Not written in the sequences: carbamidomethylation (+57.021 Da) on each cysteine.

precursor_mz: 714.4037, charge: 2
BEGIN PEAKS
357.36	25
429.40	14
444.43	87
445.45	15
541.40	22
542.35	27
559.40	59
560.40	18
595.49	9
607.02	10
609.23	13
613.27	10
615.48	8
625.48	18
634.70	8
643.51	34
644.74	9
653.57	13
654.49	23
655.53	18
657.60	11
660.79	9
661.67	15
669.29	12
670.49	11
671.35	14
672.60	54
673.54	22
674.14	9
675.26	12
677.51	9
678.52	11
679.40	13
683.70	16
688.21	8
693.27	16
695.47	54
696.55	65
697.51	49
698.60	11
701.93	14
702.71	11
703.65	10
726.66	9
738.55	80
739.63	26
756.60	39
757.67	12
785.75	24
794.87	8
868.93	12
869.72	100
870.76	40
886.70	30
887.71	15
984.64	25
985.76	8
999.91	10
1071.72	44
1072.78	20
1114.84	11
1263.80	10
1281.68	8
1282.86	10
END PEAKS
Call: [Formyl]-TLADLTLLDSPIK
Confidence: 90%
Modified residues: formylation on the N-terminus
Formula: C64H110N14O22
Bond coverage: 8 of 12
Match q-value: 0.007
Ion assignments: 357.36 y3, 429.40 b4, 444.43 y4, 445.45 y4 isotope, 541.40 y5-H2O, 542.35 b5, 559.40 y5, 560.40 y5 isotope, 615.48 a6, 625.48 b6-H2O, 643.51 b6, 672.60 y6, 673.54 y6 isotope, 738.55 b7-H2O, 739.63 b7-H2O isotope, 756.60 b7, 757.67 b7 isotope, 785.75 y7, 869.72 b8, 870.76 b8 isotope, 886.70 y8, 887.71 y8 isotope, 984.64 b9, 985.76 b9 isotope, 999.91 y9, 1071.72 b10, 1072.78 b10 isotope, 1114.84 y10, 1263.80 b12-H2O

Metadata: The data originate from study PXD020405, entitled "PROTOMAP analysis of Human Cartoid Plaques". Sample source (organism): Homo sapiens. Recorded for this sample: material: carotid atherosclerotic plaque tissue; clinical group: carotid atherosclerosis; method: SDS-PAGE in-gel tryptic digest, label-free LC-MS/MS; fraction: gel band 1. For digestion, trypsin was used. Fragmentation mode: CID. Low-resolution MS/MS; allow 0.5 m/z on fragment masses.